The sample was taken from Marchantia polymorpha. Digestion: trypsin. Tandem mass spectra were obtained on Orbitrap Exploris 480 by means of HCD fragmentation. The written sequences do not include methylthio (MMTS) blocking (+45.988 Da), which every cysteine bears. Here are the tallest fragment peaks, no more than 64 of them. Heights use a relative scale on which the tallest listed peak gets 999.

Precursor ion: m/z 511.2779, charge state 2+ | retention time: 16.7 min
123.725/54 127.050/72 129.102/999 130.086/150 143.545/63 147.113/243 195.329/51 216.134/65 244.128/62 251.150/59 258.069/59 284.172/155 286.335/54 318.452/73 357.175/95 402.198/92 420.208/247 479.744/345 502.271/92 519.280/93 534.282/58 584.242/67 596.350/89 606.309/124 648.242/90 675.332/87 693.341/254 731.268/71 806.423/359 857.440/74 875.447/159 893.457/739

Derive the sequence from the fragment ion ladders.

Taking the precursor at m/z 511.2779 with its charge of 2+, we get a neutral mass of 1020.541 Da.

y-ion ladder, read starting at the C-terminus, from H2O plus a proton (19.018):
y1 147.113: +128.095 = K
y ion 420.208: +273.095 = a gap, perhaps S + W
y ion 519.280: +99.072 = V
y ion 606.309: +87.029 = S
y ion 693.341: +87.032 = S
y ion 806.423: +113.082 = L/I
y ion 893.457: +87.034 = S
From the last y ion up to MH+: 128.09 = K

b-ion series, N-terminus onward, starting at 1.007 (a proton):
b2 216.134: +215.127 = a gap, perhaps K + S
b ion 875.447: +659.313 = an unassigned stretch
From the end of the b ladder to the whole peptide (MH+, less water): 128.09 = K

Result: KSLSSV<273.095>K, incomplete where a mass is shown. Read L as L or I.

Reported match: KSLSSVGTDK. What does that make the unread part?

- GTD: calculated 273.096, observed 273.095
The peptide's calculated mass is 1020.545 Da.

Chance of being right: 0.99
Explained peaks: 147.113 -> y1, 420.208 -> y4, 519.280 -> y5, 606.309 -> y6, 693.341 -> y7, 806.423 -> y8, 893.457 -> y9, 216.134 -> b2, 875.447 -> b9, 129.102 -> y1-H2O, 130.086 -> y1-NH3, 244.128 -> y2-H2O, 402.198 -> y4-H2O, 675.332 -> y7-H2O, 857.440 -> b9-H2O, 502.271 -> precursor-H2O++